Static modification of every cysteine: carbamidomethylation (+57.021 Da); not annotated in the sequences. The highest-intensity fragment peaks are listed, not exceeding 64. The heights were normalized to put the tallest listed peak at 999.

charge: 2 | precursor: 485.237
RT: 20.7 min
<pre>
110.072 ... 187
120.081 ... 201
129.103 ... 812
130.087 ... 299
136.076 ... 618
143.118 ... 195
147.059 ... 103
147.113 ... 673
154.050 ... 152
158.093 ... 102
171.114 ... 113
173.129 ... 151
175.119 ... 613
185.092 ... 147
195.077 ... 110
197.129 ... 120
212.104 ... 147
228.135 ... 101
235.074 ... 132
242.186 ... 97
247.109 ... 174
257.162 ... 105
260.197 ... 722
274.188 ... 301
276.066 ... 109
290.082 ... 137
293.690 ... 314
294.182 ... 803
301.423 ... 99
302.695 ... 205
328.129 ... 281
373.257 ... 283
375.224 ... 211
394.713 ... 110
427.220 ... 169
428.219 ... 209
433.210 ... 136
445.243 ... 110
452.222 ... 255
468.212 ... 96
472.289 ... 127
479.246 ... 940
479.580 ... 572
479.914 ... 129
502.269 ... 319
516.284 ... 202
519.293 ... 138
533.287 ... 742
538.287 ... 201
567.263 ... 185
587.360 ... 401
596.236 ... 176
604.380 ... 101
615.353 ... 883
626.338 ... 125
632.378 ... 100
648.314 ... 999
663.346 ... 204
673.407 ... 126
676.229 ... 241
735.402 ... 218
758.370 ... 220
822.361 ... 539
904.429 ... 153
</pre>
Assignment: NPGYYDIK
Confidence: high, 99%
Modifications: none | Source protein: Intelectin-1 isoform X1 (itln1, A0AC58JFF1) | Location: 139-146 | Precursor neutral mass: 968.459 Da | Order taken from the database: G3-Y4
Marked peaks: 147.113: y1; 260.197: y2; 375.224: y3; 538.287: y4; 758.370: y6; 428.219: y7²⁺; 212.104: b2; 129.103: y1-H2O; 130.087: y1-NH3; 242.186: y2-H2O; 195.077: b2-NH3; 136.076: Y immonium

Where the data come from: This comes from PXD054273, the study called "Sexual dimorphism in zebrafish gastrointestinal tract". The sample originates from Danio rerio. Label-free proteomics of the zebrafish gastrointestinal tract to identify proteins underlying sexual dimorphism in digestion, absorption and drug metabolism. Sample conditions: material: gastrointestinal tract. The sample was digested using trypsin. Instrument: Q Exactive HF (fragmentation by HCD).